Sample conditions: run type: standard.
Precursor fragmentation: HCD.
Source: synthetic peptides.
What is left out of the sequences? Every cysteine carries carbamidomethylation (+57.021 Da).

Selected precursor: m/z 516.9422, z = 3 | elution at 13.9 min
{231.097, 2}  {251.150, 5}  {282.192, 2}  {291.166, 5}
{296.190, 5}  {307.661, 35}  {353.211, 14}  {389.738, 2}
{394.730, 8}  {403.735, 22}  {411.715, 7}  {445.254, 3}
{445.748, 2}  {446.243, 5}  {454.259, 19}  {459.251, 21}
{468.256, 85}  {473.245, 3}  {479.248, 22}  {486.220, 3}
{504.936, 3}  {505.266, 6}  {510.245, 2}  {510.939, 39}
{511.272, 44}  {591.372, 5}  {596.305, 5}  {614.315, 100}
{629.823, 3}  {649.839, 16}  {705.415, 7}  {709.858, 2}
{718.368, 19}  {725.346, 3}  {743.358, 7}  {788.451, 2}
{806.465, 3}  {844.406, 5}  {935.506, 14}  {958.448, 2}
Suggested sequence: IHRALNTEPPEGSK - 0.99
Modifications: none | Elemental formula: C66H109N21O22 | Calculated mass: 1547.8056 Da | Mass error: -0.5 ppm | Explained intensity: 89% | Bond coverage: 7 of 13 | Precursor neutral mass: 1547.805 Da | Order taken from the database: R3-L5, P9-E11, G12-K14
Interpreted peaks: 231.10 TE internal; 251.15 b2; 291.17 y3; 296.19 b5++; 307.66 y6++; 353.21 b6++; 394.73 b7-H2O++; 403.74 b7++; 459.25 b8-H2O++; 468.26 b8++; 479.25 y13+++; 510.94 p-H2O+++; 511.27 p-NH3+++; 591.37 b5; 596.31 y6-H2O; 614.32 y6; 649.84 y12++; 705.42 b6; 709.86 y13-NH3++; 718.37 y13++; 725.35 y7-H2O; 743.36 y7; 788.45 b7-H2O; 806.47 b7; 844.41 y8; 935.51 b8; 958.45 y9